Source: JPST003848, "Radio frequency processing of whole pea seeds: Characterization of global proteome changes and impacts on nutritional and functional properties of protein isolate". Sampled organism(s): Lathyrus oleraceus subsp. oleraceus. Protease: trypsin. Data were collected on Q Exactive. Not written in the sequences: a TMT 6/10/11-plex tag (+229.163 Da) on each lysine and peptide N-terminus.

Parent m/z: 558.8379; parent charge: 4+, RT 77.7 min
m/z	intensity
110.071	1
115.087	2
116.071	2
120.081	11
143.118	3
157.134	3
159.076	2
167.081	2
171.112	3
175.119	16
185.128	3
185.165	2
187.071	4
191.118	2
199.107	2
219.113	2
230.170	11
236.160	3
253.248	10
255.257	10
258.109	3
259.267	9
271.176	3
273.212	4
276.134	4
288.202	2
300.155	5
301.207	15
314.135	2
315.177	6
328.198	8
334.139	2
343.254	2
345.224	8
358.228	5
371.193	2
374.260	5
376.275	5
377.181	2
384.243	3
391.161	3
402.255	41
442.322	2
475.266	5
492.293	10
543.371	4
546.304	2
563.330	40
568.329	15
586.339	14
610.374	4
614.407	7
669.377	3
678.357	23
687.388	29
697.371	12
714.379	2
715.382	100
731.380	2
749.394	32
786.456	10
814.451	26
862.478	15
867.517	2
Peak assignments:
tag ion 230.170
imm. F 120.081
b4 614.407
y1 376.275
b3 543.371
y3 610.374
b1 343.254
b2 442.322
b7-H2O 867.517
Ranking:
#1 IVTAPSSVVVLTPESFK (90%)
Mods: only the fixed ones; Calculated mass: 2231.3183 Da; Mass error: +1.9 ppm; Bonds covered: 6 of 16; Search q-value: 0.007; Source protein: protein disulfide-isomerase (KIW84_064444, A0A9D4WBQ9); Organism: Pisum sativum; Observed mass: 2231.322 Da; Stretches of unproven order: P5-E14, S15-F16